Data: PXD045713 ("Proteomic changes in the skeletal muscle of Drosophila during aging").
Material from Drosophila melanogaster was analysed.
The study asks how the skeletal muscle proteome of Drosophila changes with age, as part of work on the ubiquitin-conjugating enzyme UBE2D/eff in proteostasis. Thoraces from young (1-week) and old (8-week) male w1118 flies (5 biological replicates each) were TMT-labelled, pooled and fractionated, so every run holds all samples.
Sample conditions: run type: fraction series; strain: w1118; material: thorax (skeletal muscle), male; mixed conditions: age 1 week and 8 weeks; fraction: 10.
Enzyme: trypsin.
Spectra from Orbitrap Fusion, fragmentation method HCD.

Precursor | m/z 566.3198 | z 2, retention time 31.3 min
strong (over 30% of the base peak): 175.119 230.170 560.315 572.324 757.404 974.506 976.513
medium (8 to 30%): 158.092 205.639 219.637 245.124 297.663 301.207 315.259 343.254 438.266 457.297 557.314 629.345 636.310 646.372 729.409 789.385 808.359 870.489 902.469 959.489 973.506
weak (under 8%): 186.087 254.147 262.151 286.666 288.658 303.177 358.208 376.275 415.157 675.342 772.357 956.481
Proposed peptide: (+229.16)-INDGQISR
Estimated confidence: confident, 99%
Modified residues: a TMT 6/10/11-plex tag on the N-terminus; Molecular formula: C44[13C]4H83N14[15N]O16; Mass error: +0.3 ppm; Share of listed intensity explained: 66%; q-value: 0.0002; From protein: Cuticular protein 51A (Cpr51A, Q7JZW0); Order not shown by the fragments: none
Peaks accounted for: y1-NH3 (158.092), y1 (175.119), int GQ (186.087), tag ion (230.170), y2-NH3 (245.124), y2 (262.151), a1 (315.259), b1 (343.254), y3-NH3 (358.208), int NDGQ (415.157), b2 (457.297), p-H2O^2 (557.314), y5 (560.315), b3 (572.324), b4 (629.345), y6 (675.342), a5 (729.409), b5 (757.404), y7-NH3 (772.357), y7 (789.385), b6 (870.489)